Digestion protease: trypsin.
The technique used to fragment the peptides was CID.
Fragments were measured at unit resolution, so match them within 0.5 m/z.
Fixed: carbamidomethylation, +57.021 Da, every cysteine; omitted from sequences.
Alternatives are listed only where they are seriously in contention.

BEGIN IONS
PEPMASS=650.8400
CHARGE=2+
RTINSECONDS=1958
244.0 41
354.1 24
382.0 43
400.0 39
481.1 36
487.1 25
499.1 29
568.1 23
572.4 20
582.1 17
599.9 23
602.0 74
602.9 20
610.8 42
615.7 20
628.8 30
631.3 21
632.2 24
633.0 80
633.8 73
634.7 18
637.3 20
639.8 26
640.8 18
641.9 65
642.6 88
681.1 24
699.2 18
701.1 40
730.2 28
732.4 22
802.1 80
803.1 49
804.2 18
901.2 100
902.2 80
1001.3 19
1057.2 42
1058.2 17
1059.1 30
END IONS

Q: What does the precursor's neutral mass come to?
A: M = (m/z − 1.00728) × 2 = 1299.665 Da.

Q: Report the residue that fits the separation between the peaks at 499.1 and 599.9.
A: The gap comes to 100.8. The residue that fits is threonine (T), residue mass 101.0.

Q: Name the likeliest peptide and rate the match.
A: GVGSVVTVDQDPK
Probability correct: 99%
Runners-up: none close

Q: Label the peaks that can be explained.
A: 244.0 (y2+ +PK); 487.1 (y4+ +QD); 602.0 (y5+ +D); 701.1 (y6+ +V); 802.1 (y7+ +T); 901.2 (y8+ +V); 572.4 (y11++ +GSV); 400.0 (b5+); 499.1 (b6+ +V); 599.9 (b7+ +T); 699.2 (b8+ +V); 1057.2 (b11+ +DQD); 382.0 (b5-H2O+); 481.1 (b6-H2O+); 582.1 (b7-H2O+); 681.1 (b8-H2O+); 641.9 (precursor-H2O++); 602.9 (y5+ 13C); 803.1 (y7+ 13C); 1058.2 (b11+ 13C)